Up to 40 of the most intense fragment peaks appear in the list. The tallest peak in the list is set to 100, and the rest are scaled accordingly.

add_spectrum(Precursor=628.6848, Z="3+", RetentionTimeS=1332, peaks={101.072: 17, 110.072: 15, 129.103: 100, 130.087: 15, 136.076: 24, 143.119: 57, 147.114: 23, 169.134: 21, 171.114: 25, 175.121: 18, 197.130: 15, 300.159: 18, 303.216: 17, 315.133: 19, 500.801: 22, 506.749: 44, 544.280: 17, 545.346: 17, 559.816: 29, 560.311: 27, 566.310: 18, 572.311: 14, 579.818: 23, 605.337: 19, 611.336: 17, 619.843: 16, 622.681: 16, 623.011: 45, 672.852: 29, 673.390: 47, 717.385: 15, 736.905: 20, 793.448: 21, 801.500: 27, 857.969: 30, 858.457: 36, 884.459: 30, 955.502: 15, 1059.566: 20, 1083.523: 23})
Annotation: y1 +R = 175.121; y2 +K = 303.216; y4 +LE = 545.346; y6 +KQ = 801.500; y8^2 +AQ = 500.801; b8 = 884.459; b9 +A = 955.502; precursor-18^3 = 622.681; precursor-17^3 = 623.011; internal DAQ = 315.133; imm Q = 101.072
Candidate sequences:
1. EAGRLLEDAQKQLEKR (0.90)
Modifications: none
Molecular formula: C79H138N26O27
Calculated monoisotopic mass: 1883.0225 Da
Error: +5.4 ppm
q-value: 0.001
Observed mass: 1883.033 Da
Residues whose order the peaks leave open: E1-D8, K11-Q12, L13-E14

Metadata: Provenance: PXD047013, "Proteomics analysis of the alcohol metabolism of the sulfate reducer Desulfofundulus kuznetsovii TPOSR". The origin of the sample is Desulfofundulus sp. TPOSR. The sample: strain: TPOSR (DSM 110707); genome: GCF_011393055.1; material: cells; treatment: methanol (20 mM) as electron donor; time: mid-exponential phase. Digestion was done with trypsin. Measured on Orbitrap Exploris 480 (HCD).